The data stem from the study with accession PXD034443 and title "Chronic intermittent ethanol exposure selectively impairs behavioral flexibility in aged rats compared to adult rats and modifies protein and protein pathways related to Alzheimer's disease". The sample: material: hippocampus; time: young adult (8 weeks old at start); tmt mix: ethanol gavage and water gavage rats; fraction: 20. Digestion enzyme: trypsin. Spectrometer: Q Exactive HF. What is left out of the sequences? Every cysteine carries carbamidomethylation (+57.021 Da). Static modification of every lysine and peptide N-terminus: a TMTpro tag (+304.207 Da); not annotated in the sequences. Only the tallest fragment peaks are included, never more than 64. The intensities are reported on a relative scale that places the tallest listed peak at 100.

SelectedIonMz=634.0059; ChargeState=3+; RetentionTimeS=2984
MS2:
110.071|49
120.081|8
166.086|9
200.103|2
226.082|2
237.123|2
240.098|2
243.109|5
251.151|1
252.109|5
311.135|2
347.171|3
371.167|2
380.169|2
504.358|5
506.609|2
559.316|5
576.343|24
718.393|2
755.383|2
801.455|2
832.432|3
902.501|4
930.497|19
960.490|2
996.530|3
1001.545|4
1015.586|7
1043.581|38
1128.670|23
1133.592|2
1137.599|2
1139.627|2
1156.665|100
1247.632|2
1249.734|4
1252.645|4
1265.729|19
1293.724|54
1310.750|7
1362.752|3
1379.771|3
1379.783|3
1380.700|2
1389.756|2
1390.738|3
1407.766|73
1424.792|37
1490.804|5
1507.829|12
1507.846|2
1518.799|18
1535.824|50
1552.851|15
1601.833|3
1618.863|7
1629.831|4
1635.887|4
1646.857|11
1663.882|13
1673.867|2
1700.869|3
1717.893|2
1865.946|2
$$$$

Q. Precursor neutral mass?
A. Applying (m/z − 1.00728) × 3 yields 1898.996 Da.

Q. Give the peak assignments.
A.
- b7, 1156.665
- b9, 1407.766
- b8, 1293.724
- b10, 1535.824
- H immonium, 110.071
- b6, 1043.581
- b2, 576.343
- a7, 1128.670
- b5, 930.497
- a8, 1265.729
- b10-NH3, 1518.799
- b11, 1663.882
- a10, 1507.829
- b11-NH3, 1646.857
- y1, 166.086
- F immonium, 120.081
- a6, 1015.586
- b2-NH3, 559.316
- int NQ, 243.109
- int HN, 252.109
- a11, 1635.887
- a5, 902.501
- a9, 1379.771
- y3-H2O, 347.171
- b9-NH3, 1390.738
- b12-NH3, 1717.893
- int HNQ, 380.169
- y2, 237.123
- int NQQ, 371.167
- b9-H2O, 1389.756
- b4, 801.455
- int QA, 200.103
- int PQELLH, 718.393
- int LH, 251.151

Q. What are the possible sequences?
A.
1. RDPQELLHNQQAF - 99%